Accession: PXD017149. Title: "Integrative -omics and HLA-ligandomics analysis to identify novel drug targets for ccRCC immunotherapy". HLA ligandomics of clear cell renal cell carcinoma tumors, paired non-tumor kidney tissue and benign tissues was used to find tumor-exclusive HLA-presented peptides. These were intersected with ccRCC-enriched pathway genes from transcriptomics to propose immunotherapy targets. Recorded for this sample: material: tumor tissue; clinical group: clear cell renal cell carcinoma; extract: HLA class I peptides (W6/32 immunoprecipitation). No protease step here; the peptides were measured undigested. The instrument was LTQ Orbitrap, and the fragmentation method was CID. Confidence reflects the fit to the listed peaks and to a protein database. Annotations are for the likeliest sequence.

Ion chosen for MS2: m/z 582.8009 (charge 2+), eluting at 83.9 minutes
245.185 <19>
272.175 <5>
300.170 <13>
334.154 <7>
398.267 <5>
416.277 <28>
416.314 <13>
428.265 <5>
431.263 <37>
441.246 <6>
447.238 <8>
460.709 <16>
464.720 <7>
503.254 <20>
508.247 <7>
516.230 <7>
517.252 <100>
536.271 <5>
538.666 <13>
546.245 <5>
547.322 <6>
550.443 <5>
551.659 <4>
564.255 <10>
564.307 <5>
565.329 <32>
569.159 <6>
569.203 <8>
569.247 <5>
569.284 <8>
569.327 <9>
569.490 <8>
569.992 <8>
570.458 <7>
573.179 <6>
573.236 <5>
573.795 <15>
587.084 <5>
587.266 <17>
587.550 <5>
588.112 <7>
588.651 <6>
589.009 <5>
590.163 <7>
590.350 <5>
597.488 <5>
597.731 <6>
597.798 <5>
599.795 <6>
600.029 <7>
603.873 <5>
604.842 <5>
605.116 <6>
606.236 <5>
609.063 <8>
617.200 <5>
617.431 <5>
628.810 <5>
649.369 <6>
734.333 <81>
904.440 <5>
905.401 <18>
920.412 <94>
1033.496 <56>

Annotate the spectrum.
ion	m/z
y2	245.185
internal WL-CO	272.175
internal WL	300.170
internal FW	334.154
y3	431.263
internal FWL	447.238
b7 2+	460.709
b8-H2O 2+	508.247
b4	516.230
b8 2+	517.252
p-H2O 2+	573.795
b5	587.266
y5	649.369
b6	734.333
b7	920.412
b8	1033.496

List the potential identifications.
KEEEAFWLL (0.99)

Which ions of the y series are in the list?
y2, y3 and y5.

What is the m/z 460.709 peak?
Identity of m/z 460.709: b7 2+ - the first 7 residues (KEEEAFW), charge 2+.